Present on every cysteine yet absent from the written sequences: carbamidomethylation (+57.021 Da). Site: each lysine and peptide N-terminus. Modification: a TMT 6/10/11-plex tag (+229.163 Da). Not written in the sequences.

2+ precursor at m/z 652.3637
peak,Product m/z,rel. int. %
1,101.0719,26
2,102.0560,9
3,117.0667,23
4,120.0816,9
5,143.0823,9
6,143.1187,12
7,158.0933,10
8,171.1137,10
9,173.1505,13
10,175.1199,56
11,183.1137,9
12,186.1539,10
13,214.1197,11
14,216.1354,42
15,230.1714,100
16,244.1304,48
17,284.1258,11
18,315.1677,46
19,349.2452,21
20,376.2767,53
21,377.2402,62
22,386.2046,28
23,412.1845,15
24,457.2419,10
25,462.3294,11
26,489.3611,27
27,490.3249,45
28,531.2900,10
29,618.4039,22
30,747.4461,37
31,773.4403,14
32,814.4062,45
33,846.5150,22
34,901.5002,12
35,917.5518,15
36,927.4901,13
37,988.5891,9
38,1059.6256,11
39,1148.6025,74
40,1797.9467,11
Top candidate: FIPGEQVER (confidence 99%)
Modifications: only the fixed ones
Precursor error: -0.5 ppm
Bonds covered: 5 of 8
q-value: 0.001
Organism: Cupriavidus necator
Order taken from the database: P3-E5, V7-E8
Peak identities:
ion	m/z
immonium Q	101.0719
immonium E	102.0560
immonium F	120.0816
y1-NH3	158.0933
y1	175.1199
whole tag	230.1714
int PGE	284.1258
a1	349.2452
b1	377.2402
y3-NH3	386.2046
int PGEQ	412.1845
a2	462.3294
b2	490.3249
y4	531.2900
b5	773.4403
y7	814.4062
b6	901.5002
y8	927.4901

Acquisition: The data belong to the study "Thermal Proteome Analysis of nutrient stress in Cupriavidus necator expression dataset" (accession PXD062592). Organism of origin: Cupriavidus necator H16. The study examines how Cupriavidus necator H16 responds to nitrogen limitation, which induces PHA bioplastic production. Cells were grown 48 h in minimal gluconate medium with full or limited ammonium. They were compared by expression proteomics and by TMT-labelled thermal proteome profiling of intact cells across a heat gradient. Sample conditions: strain: H16; material: cells. The sample was digested using trypsin. Tandem mass spectra were obtained on Q Exactive. Fragment peaks have been charge-reduced to 1+ wherever their charge could be determined.